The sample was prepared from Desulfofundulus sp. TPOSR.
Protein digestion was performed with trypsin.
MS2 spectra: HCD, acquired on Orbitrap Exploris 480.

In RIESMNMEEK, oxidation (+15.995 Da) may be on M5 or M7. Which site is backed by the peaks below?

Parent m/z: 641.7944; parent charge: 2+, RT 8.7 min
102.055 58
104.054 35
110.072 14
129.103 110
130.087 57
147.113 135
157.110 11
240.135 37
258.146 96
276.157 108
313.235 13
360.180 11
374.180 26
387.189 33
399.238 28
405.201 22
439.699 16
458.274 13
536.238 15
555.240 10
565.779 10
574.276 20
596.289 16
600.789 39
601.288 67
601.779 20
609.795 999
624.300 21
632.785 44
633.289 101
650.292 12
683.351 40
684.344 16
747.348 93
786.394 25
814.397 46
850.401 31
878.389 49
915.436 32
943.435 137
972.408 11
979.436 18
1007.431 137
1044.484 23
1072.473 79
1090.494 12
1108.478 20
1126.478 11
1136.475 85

site: M5 | peptide: RIESM(ox)NMEEK. Agreement with b6++ at 374.180, y4 at 536.238 and b6 at 747.348 is found for M5 but not for M7.

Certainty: very strong
Labelled peaks:
- 147.113: y1
- 276.157: y2
- 405.201: y3
- 536.238: y4
- 1126.478: y9
- 399.238: b3
- 747.348: b6
- 374.180: b6++
- 878.389: b7
- 439.699: b7++
- 1007.431: b8
- 1136.475: b9
- 129.103: y1-H2O
- 130.087: y1-NH3
- 258.146: y2-H2O
- 387.189: y3-H2O
- 1108.478: y9-H2O
- 683.351: b6-CH4SO
- 943.435: b8-CH4SO
- 1072.473: b9-CH4SO
- 979.436: a8
- 609.795: prec-CH4SO++
- 632.785: prec-H2O++
- 102.055: E immonium
- 104.054: M immonium